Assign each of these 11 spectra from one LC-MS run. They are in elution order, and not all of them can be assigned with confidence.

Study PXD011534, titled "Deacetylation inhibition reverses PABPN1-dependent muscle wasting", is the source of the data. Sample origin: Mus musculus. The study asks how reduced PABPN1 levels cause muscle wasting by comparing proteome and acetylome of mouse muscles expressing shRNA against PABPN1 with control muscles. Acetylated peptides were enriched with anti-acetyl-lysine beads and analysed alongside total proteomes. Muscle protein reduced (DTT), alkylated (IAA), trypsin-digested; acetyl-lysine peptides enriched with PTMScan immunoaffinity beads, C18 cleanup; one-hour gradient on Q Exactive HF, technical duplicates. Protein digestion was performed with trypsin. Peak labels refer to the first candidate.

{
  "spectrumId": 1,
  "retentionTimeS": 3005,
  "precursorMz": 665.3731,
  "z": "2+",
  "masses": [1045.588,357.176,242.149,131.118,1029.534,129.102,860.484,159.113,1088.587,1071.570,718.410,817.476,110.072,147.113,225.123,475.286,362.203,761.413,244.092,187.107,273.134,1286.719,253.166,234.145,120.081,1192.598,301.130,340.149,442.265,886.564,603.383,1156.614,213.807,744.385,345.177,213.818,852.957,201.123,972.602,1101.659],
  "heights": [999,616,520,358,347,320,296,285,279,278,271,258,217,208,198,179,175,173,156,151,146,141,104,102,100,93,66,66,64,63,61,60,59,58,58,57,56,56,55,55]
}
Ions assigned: 147.113 (y1), 234.145 (y2), 362.203 (y3), 475.286 (y4), 761.413 (y6), 860.484 (y7), 1088.587 (y9), 242.149 (b2), 357.176 (b3), 129.102 (y1-H2O), 345.177 (y3-NH3), 744.385 (y6-NH3), 1071.570 (y9-NH3), 225.123 (b2-NH3), 340.149 (b3-NH3), 244.092 (int(QD))
Putative IDs:
* LQDLVDK[Carbamyl]LQSK: leaning, 80%

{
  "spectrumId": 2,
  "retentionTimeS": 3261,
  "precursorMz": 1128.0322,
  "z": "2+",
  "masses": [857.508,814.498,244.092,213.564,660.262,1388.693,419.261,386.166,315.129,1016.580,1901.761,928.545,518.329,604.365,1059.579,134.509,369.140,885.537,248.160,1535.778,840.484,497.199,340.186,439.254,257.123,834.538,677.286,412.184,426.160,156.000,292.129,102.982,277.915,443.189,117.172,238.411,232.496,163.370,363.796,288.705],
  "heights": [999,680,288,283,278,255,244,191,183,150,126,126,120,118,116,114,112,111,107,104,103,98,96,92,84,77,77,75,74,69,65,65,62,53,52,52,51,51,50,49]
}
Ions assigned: 248.160 (y2), 419.261 (y3), 518.329 (y4), 857.508 (y7), 928.545 (y8), 1059.579 (y9), 257.123 (b3), 386.166 (b4), 677.286 (b7), 840.484 (y7-NH3), 369.140 (b4-NH3), 497.199 (b6-NH3), 660.262 (b7-NH3), 244.092 (int(NE)), 292.129 (int(AGY)), 315.129 (int(ANE)), 340.186 (int(PIE)), 439.254 (int(PIEV))
Putative IDs:
* AANEAGYFNEEMAPIEVK[Carbamyl]TK: tentative, 40%

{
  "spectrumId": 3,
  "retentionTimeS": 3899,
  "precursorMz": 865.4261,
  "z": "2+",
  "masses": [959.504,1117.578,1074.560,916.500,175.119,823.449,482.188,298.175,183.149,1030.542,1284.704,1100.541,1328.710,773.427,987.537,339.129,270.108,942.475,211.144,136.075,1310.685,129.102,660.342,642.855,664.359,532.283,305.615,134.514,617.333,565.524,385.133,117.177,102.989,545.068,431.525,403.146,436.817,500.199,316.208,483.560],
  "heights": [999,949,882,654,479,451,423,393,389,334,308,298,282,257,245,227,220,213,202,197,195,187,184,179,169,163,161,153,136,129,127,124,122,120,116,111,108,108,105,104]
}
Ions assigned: 175.119 (y1), 532.283 (y4), 660.342 (y5), 773.427 (y6), 959.504 (y7), 1030.542 (y8), 1117.578 (y9), 664.359 (y11^2), 403.146 (b4), 500.199 (b5), 942.475 (y7-NH3), 1100.541 (y9-NH3), 1310.685 (y11-NH3), 270.108 (b3-H2O), 385.133 (b4-H2O), 482.188 (b5-H2O), 183.149 (int(PL-CO)), 211.144 (int(PL)), 298.175 (int(PLS))
Putative IDs:
* ESADPLSAWLQDAK[Carbamyl]R: fairly confident, 90%
Monoisotopic mass: 1728.8431 Da | Backbone bonds with an ion: 9 of 14 | Stretches of unproven order: E1-D4, D12-K14

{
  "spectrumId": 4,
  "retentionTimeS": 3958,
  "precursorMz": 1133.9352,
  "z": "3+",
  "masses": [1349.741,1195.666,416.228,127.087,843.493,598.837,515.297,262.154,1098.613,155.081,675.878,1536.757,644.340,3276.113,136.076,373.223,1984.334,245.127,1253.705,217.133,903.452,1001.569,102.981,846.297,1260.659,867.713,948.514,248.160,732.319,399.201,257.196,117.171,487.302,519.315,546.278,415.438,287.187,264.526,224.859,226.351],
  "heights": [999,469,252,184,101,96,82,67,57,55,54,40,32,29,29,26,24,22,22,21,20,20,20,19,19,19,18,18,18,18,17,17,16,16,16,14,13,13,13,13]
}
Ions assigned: 248.160 (y2), 519.315 (y5), 843.493 (y8), 1001.569 (y10), 1098.613 (y11), 1195.666 (y12), 1349.741 (y14), 644.340 (b7), 903.452 (b10), 1536.757 (b16), 127.087 (int(GP-CO)), 155.081 (int(GP)), 217.133 (int(PF-CO)), 245.127 (int(PF)), 136.076 (immonium Y)
Putative IDs:
* YGVGPGITSASVVANYPFK[Acetyl]VPGPPGTPQVTAVTK as its M+1 isotope: fairly confident, 90%
Monoisotopic mass: 3397.7922 Da | Backbone bonds with an ion: 10 of 33 | Stretches of unproven order: Y1-I7, T8-A10, S11-Y16, P17-V20, P21-G22, G25-T26, P27-V29, T30-V32, T33-K34

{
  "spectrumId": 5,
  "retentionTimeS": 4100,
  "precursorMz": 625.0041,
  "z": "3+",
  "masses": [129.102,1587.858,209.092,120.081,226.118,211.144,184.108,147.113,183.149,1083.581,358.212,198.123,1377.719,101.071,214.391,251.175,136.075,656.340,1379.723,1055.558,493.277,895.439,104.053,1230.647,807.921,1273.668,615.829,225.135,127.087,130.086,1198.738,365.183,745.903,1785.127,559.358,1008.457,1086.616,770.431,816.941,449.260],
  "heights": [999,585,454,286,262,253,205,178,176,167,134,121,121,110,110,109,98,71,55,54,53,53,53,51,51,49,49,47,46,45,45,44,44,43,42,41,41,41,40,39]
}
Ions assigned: 147.113 (y1), 365.183 (y3), 493.277 (y4), 656.340 (y5), 449.260 (y7^2), 1083.581 (y9), 1230.647 (y10), 615.829 (y10^2), 1377.719 (y11), 745.903 (y12^2), 1587.858 (y13), 1379.723 (b11), 129.102 (y1-H2O), 130.086 (y1-NH3), 358.212 (int(PLF)), 104.053 (immonium M), 120.081 (immonium F), 136.075 (immonium Y)
Putative IDs:
* NK[Acetyl]PLFFADKLYKSMK as its M+1 isotope: fairly confident, 85%
* N[Deamidated]K[Acetyl]PLFFADKLYKSMK: doubtful, 10%
Monoisotopic mass: 1871.0015 Da | Backbone bonds with an ion: 10 of 14 | Stretches of unproven order: N1-K2, A7-D8, K9-L10, S13-M14

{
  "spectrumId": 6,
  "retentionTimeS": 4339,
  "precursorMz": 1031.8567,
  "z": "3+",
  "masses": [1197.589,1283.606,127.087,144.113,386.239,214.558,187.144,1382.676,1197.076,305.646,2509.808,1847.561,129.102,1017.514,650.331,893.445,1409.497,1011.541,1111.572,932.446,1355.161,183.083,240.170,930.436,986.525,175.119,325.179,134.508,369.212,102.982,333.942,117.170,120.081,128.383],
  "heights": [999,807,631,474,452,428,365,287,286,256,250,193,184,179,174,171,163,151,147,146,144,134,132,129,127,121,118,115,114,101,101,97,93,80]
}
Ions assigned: 175.119 (y1), 650.331 (y5), 893.445 (y8), 1283.606 (y12), 1382.676 (y13), 1355.161 (y25^2), 187.144 (a2)
Putative IDs:
* TLK[Acetyl]LTTPTYGDLN[Deamidated]HLVSATMSGVTTC[Carbamidomethyl]LR: leaning, 80%
* TLK[Acetyl]LTTPTYGDLNHLVSATMSGVTTC[Carbamidomethyl]LR as its M+1 isotope: doubtful, 10%

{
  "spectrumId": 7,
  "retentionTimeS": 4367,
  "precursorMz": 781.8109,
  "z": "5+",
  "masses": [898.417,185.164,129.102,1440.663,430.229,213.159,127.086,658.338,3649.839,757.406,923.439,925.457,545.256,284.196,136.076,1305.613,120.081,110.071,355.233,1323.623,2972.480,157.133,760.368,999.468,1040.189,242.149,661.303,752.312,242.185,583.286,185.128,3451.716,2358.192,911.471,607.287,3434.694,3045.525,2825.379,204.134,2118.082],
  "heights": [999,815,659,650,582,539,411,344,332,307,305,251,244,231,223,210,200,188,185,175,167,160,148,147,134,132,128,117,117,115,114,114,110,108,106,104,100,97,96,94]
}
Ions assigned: 607.287 (y5), 898.417 (y8), 999.468 (y9), 1440.663 (y13), 2358.192 (y21), 213.159 (b2), 284.196 (b3), 355.233 (b4), 129.102 (y1-H2O), 185.164 (a2), 157.133 (int(LA-CO)), 185.128 (int(LA)), 242.149 (int(K[Acetyl]A)), 242.185 (int(LK)), 110.071 (immonium H), 136.076 (immonium Y)
Putative IDs:
* VLAAVYK[Acetyl]ALSDHHVYLEGTLLKPNMVTPGHAC[Carbamidomethyl]TQK as its M+1 isotope: tentative, 50%
* VLAAVYKALSDHHVYLEGTLLK[Acetyl]PNMVTPGHAC[Carbamidomethyl]TQK as its M+1 isotope: doubtful, 10%

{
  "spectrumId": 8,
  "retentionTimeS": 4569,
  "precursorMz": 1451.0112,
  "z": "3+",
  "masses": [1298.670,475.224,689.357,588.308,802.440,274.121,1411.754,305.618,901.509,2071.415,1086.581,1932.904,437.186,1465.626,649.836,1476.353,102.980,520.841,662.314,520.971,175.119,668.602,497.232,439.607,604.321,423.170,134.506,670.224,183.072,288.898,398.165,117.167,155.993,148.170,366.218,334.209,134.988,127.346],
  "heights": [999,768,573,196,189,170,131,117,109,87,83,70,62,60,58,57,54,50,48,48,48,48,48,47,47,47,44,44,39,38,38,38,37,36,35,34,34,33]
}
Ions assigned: 175.119 (y1), 475.224 (y4), 588.308 (y5), 689.357 (y6), 802.440 (y7), 901.509 (y8), 1086.581 (y10), 1298.670 (y12), 649.836 (y12^2), 1411.754 (y13), 274.121 (b2), 437.186 (b3), 398.165 (int(PDGQ)), 423.170 (int(C[Carbamidomethyl]YV)), 497.232 (int(PDGQV))
Putative IDs:
* LC[Carbamidomethyl]YVALDFENEMATAASSSSLEK[Acetyl]SYELPDGQVITIGNER as its M+1 isotope: tentative, 45%
* LC[Carbamidomethyl]YVALDFEN[Deamidated]EMATAASSSSLEK[Acetyl]SYELPDGQVITIGNER: tentative, 45%

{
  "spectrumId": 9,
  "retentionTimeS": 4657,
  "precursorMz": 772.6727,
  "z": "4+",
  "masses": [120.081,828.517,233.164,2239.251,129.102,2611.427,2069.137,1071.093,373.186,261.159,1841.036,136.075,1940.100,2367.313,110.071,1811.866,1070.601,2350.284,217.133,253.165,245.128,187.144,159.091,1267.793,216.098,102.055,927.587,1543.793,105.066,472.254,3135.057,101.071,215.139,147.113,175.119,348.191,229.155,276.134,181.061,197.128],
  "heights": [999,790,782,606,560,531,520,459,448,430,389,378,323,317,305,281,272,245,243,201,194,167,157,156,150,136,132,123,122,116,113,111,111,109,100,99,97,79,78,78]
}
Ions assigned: 147.113 (y1), 828.517 (y7), 927.587 (y8), 1267.793 (y11), 1841.036 (y16), 1940.100 (y17), 2069.137 (y18), 1070.601 (y19^2), 2239.251 (y20), 2367.313 (y21), 2611.427 (y23), 261.159 (b2), 348.191 (b3), 129.102 (y1-H2O), 2350.284 (y21-NH3), 233.164 (a2), 187.144 (int(TI-CO)), 197.128 (int(VP)), 215.139 (int(TI)), 216.098 (int(SQ)), 217.133 (int(PF-CO)), 245.128 (int(PF)), 276.134 (int(FQ)), 373.186 (int(QPF)), 472.254 (int(PFQV)), 101.071 (immonium Q), 102.055 (immonium E), 110.071 (immonium H), 120.081 (immonium F)
Putative IDs:
* FLSQPFQVAEVFTGHMGK[Acetyl]LVPLKETIK as its M+1 isotope: confident, 98%
Monoisotopic mass: 3085.6675 Da | Backbone bonds with an ion: 13 of 26 | Stretches of unproven order: F1-L2, P5-F6, F12-M16, G17-L19, P21-I26

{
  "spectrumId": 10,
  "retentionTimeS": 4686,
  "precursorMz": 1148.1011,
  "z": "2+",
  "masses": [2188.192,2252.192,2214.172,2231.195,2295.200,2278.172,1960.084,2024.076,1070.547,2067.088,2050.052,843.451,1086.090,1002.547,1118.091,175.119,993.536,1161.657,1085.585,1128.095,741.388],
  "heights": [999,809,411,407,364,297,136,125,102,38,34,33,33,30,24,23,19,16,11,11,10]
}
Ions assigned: 175.119 (y1), 741.388 (b7), 1070.547 (b10)
Putative IDs:
* LDLAGRDLTDYLM[Oxidation]K[Acetyl]ILTER as its M+1 isotope: tentative, 60%

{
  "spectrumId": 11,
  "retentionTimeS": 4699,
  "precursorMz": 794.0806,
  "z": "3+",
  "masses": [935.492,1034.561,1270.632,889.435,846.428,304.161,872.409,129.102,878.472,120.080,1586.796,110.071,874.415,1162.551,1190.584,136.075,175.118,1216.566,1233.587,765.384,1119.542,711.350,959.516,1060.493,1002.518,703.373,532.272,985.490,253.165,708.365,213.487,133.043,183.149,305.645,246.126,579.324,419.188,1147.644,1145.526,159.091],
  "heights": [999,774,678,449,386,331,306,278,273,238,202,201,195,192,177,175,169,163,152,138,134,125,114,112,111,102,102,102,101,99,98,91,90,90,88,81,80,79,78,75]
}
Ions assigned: 175.118 (y1), 304.161 (y2), 419.188 (y3), 532.272 (y4), 703.373 (y5), 889.435 (y7), 1002.518 (y8), 1162.551 (y9), 1233.587 (y10), 579.324 (b6), 708.365 (b7), 765.384 (b8), 878.472 (b9), 935.492 (b10), 1034.561 (b11), 1147.644 (b12), 872.409 (y7-NH3), 985.490 (y8-NH3), 1145.526 (y9-NH3), 1216.566 (y10-NH3), 110.071 (immonium H), 133.043 (immonium C(cam))
Putative IDs:
* VSHALAEGLGVIAC[Carbamidomethyl]IGEK[Carbamyl]LDER: fairly confident, 90%
Monoisotopic mass: 2379.2216 Da | Backbone bonds with an ion: 15 of 21 | Stretches of unproven order: V1-A6, G16-E17